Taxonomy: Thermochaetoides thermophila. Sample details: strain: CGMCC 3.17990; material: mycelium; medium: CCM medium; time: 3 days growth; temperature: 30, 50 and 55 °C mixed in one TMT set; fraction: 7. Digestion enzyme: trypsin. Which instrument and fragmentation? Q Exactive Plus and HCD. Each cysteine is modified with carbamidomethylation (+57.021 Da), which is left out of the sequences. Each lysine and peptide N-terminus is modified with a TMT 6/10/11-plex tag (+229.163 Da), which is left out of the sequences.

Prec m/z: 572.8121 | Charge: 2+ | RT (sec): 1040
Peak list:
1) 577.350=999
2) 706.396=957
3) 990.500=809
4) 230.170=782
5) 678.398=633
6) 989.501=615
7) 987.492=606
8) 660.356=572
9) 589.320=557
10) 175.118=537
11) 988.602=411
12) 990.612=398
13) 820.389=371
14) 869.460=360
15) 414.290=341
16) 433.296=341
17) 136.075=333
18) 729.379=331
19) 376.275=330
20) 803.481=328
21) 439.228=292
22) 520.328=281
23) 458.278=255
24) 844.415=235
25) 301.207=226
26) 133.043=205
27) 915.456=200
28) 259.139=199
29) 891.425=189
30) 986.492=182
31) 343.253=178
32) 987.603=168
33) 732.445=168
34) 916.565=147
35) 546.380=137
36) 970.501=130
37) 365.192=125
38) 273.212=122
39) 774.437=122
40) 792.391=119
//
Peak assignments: 175.118 y_1; 439.228 y_3; 844.415 y_6; 301.207 b_1; 414.290 b_2; 577.350 b_3; 706.396 b_4; 869.460 b_5; 970.501 b_6; 259.139 y_2-NH3; 273.212 a_1; 678.398 a_4; 136.075 imm Y; 230.170 tag ion
Best hit: ALYEYTR
Confidence: near certain, 99%
Mods: only the fixed ones
Formula: C50[13C]4H82N11[15N]O15
Precursor error: -2.7 ppm
Share of listed intensity explained: 43%
Bond coverage: 6 of 6
Organism: Chaetomium thermophilum
Measured neutral mass: 1143.610 Da